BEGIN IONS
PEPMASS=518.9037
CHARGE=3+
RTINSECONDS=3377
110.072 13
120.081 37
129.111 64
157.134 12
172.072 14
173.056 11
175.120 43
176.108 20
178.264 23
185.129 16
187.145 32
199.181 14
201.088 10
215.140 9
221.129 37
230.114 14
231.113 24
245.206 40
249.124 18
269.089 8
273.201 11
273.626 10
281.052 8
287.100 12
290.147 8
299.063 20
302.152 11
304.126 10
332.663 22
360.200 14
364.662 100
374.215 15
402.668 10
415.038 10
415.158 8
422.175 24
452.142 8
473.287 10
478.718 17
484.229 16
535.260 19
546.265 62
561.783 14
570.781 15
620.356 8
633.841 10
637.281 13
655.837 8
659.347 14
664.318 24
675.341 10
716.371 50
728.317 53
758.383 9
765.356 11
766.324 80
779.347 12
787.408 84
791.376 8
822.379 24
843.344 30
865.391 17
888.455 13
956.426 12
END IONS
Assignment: DGNQALIDPM(+15.99)GHDR (confident, 99%)
Formula: C62H99N21O24S
Intensity explained: 32%
Protein's organism: Rhizobium etli
Precursor neutral mass: 1553.689 Da
Order not shown by the fragments: D1-G2, P9-M10, G11-H12
Interpreted peaks: 364.662 y6++ | 728.317 y6 | 175.120 y1 | 843.344 y7 | 422.175 y7++ | 664.318 y6-CH4SO | 332.663 y6-CH4SO++ | 535.260 y9++ | 478.718 y8++ | 484.229 y4 | 570.781 y10++ | 110.072 imm H | 956.426 y8 | 287.100 b3 | 779.347 y7-CH4SO | 173.056 b2 | 290.147 y2 | 415.158 b4 | 269.089 b3-H2O

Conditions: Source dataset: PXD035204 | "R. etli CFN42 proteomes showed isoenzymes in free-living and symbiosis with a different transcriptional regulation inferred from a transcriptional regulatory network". Derived from Rhizobium etli CFN 42. Sample details: strain: CFN42; material: free-living cells; setting: free-living culture; time: 6 h growth; medium: minimal medium with ammonium chloride and succinate. The enzyme used for digestion was trypsin. MS2 spectra: HCD, acquired on LTQ.